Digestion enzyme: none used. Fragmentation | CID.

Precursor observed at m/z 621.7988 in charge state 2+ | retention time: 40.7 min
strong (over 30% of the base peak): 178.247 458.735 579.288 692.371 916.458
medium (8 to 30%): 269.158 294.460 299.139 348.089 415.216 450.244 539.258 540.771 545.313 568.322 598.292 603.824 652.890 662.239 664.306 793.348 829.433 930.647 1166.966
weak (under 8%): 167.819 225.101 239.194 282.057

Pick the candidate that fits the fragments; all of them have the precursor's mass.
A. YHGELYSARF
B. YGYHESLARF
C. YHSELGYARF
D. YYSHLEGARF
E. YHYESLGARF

YYSHLEGARF (D).

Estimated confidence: 0.99
Peak assignments: {"y4": 450.244, "y5": 579.288, "y6": 692.371, "y7": 829.433, "y7++": 415.216, "y8": 916.458, "y8++": 458.735, "b5": 664.306, "b6": 793.348, "b9++": 539.258, "a2": 299.139}